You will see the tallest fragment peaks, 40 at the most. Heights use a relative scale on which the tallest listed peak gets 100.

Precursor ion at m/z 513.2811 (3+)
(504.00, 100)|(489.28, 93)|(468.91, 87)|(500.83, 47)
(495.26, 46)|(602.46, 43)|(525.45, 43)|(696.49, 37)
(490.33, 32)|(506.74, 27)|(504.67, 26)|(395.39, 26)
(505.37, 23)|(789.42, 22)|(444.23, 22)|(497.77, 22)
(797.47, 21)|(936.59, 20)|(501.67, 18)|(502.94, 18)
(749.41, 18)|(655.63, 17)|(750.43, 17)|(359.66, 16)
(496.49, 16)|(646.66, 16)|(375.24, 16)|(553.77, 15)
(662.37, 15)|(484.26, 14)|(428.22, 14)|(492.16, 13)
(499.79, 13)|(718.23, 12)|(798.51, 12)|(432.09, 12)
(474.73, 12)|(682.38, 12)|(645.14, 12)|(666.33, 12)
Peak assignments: 489.28 y5 | 602.46 y6 +L | 749.41 y7 +F | 375.24 y7++ | 718.23 b6 | 359.66 b6++ | 789.42 b7 +A | 395.39 b7++ | 936.59 b8 +F | 468.91 b8++ | 525.45 b9++ +L | 553.77 b10++ +G | 490.33 y5 isotope
Peptide: M[Oxidation]KEIAEAFLGSVVK (0.99)
Theoretical neutral mass: 1536.8222 Da
Precursor mass error: -0.5 ppm
Intensity explained: 42%
Bonds covered: 5 of 13
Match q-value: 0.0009
Taxon: Ceratopteris richardii
Measured neutral mass: 1536.821 Da

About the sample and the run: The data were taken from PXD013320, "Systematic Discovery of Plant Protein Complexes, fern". Sampled organism(s): Ceratopteris richardii. Recorded for this sample: run type: fraction series; material: frond extract; extract: native extract, size exclusion chromatography. Protein digestion was performed with trypsin. The instrument in this experiment was Orbitrap Fusion. Fragment masses are of low resolution, good to about 0.5 m/z.